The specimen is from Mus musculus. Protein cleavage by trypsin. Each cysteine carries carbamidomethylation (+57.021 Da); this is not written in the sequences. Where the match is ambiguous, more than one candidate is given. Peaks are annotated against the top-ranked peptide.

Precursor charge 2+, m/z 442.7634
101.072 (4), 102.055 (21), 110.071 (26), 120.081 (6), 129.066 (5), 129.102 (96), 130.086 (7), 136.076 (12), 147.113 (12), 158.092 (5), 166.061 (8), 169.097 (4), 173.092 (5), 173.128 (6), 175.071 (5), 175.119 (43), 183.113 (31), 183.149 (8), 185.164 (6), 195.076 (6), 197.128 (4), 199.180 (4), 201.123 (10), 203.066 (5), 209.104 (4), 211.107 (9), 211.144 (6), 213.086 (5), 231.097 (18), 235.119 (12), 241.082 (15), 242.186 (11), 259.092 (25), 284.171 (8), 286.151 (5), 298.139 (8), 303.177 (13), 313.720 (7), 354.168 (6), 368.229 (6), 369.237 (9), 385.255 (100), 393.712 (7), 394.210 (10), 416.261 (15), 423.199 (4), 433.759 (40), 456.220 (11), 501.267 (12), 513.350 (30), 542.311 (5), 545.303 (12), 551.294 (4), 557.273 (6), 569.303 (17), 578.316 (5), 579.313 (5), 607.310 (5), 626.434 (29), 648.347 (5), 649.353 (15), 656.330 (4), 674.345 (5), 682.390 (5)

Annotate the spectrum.
y1 +R = 175.12, y3 +PI = 385.26, y4 +K = 513.35, y5 +L = 626.43, y5++ = 313.72, b2 +EE = 259.09, y1-NH3 = 158.09, y3-NH3 = 368.23, y6-H2O++ = 369.24, b2-H2O = 241.08, b3-H2O = 354.17, b5-H2O = 579.31, a1 = 102.06, a2 = 231.10, precursor-H2O++ = 433.76, int(PI-CO) = 183.15, int(PI) = 211.14, int(LK) = 242.19

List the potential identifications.
EELKPIR
Confidence: 95%

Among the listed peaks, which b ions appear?
b2.

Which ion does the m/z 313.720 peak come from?
You are looking at y5++ at m/z 313.720, which corresponds to the last 5 residues (LKPIR), charge 2+.

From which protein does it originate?
Carnitine O-palmitoyltransferase 1, liver isoform (Cpt1a, P97742), residues 289 to 295.

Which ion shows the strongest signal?
The ion y3 gives the peak at m/z 385.255; it corresponds to the last 3 residues (PIR), charge 1+.